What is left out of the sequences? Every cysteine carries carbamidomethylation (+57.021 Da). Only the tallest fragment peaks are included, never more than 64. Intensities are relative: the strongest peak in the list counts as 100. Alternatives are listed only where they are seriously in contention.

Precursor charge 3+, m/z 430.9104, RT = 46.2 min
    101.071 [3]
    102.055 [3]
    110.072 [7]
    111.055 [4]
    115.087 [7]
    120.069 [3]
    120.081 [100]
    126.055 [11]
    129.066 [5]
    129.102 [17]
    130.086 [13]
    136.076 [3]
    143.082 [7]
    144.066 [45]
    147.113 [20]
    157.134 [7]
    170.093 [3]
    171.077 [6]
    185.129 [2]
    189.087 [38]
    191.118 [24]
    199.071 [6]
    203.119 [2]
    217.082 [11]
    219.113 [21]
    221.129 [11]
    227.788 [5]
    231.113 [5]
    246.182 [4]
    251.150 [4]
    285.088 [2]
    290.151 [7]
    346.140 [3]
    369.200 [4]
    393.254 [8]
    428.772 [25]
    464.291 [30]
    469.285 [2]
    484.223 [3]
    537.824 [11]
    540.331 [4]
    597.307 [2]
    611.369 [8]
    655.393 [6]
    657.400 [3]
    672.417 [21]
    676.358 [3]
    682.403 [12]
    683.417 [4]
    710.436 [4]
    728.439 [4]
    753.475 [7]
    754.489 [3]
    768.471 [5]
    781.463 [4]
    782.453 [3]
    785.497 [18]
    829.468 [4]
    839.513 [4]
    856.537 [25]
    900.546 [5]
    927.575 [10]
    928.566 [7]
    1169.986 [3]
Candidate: DTFAALGRVNVK 99%
Mods: none; Chemical formula: C57H95N17O17; Calculated mass: 1289.7092 Da; Share of listed intensity explained: 69%; Bond coverage: 7 of 11; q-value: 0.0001; From protein: Myosin regulatory light chain 2, ventricular/cardiac muscle isoform (Myl2, P51667); Protein's organism: Mus musculus; Observed mass: 1289.709 Da; Stretches of unproven order: D1-T2, G7-N10
Interpreted peaks:
m/z 115.09: int. AA-CO
m/z 120.08: imm F
m/z 129.10: y1-H2O
m/z 130.09: y1-NH3
m/z 143.08: int. AA
m/z 147.11: y1
m/z 157.13: int. AL-CO
m/z 185.13: int. AL
m/z 189.09: a2
m/z 191.12: int. FA-CO
m/z 199.07: b2-H2O
m/z 217.08: b2
m/z 219.11: int. FA
m/z 246.18: y2
m/z 290.15: int. FAA
m/z 346.14: b3-H2O
m/z 393.25: y7^2
m/z 428.77: y8^2
m/z 464.29: y9^2
m/z 469.29: int. RVNV
m/z 537.82: y10^2
m/z 655.39: y6-NH3
m/z 672.42: y6
m/z 768.47: y7-NH3
m/z 785.50: y7
m/z 839.51: y8-NH3
m/z 856.54: y8
m/z 927.58: y9

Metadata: The biological material was derived from Mus musculus. The sample: strain: PWK/PhJ; material: heart. For digestion, trypsin was used. For these measurements the instrument was Orbitrap Exploris 480 and fragmentation was done by HCD.